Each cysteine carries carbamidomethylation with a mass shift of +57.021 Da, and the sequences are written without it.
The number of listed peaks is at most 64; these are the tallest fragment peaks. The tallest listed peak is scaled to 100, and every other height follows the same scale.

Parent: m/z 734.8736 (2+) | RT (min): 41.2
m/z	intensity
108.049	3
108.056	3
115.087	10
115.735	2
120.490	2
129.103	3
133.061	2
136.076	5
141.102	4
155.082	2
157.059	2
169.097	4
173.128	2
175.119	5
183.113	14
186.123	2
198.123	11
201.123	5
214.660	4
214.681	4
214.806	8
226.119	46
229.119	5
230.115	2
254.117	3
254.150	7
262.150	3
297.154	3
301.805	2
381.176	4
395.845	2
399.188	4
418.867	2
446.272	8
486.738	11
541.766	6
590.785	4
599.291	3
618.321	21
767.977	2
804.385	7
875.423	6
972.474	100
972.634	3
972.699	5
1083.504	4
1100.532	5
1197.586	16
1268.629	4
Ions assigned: 175.119 y1, 262.150 y2, 446.272 y4, 618.321 y6, 804.385 y8, 875.423 y9, 972.474 y10, 486.738 y10++, 1100.532 y11, 1197.586 y12, 599.291 y12++, 1268.629 y13, 201.123 b2, 1083.504 y11-NH3, 541.766 y11-H2O++, 590.785 y12-NH3++, 183.113 b2-H2O, 254.150 b3-H2O, 173.128 a2, 141.102 int(AP-CO), 169.097 int(AP), 198.123 int(PQ-CO), 226.119 int(PQ), 229.119 int(DL), 297.154 int(APQ)
Candidate peptides:
1) VTAPQPAAN[Deamidated]GDLASR | high, 98%
Theoretical neutral mass: 1467.7318 Da | Mass error: +0.6 ppm | Share of listed intensity explained: 79% | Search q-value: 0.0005 | From protein: Calcium-transporting ATPase type 2C member 1 (Atp2c1, Q80XR2) | Protein's organism: Mus musculus | Precursor neutral mass: 1467.733 Da

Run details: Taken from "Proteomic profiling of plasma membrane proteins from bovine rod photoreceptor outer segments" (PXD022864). Species in the dataset: Bos taurus and Mus musculus. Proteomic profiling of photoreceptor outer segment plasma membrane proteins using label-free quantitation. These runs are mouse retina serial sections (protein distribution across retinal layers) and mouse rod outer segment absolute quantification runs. Experimental condition: material: retina serial section; section number: 4. The protein sample was treated with trypsin for digestion. These are HCD spectra acquired on Q Exactive HF.